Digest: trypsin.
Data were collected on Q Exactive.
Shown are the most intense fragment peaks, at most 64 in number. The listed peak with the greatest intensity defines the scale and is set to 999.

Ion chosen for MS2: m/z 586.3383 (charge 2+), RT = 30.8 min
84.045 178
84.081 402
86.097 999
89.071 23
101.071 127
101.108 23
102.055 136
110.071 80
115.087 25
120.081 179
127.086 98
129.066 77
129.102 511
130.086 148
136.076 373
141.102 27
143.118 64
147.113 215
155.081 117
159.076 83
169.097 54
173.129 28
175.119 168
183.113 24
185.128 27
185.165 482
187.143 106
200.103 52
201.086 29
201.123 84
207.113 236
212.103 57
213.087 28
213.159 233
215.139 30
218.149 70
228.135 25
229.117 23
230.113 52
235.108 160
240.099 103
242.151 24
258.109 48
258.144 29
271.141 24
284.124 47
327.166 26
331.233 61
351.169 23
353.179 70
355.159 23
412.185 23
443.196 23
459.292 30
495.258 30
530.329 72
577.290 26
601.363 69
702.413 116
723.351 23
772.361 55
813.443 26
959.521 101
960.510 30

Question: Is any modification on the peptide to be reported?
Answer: No, there is none to report.

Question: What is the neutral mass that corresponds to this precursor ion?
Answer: The m/z less the proton mass (1.00728), all multiplied by 2, is 1170.662 Da.

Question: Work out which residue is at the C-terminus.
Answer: Lysine, i.e. K.

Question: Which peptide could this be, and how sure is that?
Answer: IVEQTAAQLAK (prob. 99%)

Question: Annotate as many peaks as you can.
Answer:
m/z 147.113: y1
m/z 218.149: y2
m/z 331.233: y3
m/z 459.292: y4
m/z 530.329: y5
m/z 601.363: y6
m/z 702.413: y7
m/z 959.521: y9
m/z 213.159: b2
m/z 129.102: y1-H2O
m/z 130.086: y1-NH3
m/z 201.123: y2-NH3
m/z 813.443: y8-NH3
m/z 185.165: a2
m/z 271.141: int(AAQ)
m/z 84.045: Imm-E-H2O
m/z 84.081: Imm-K-NH3
m/z 86.097: Imm-L/I
m/z 101.071: Imm-Q
m/z 101.108: Imm-K
m/z 102.055: Imm-E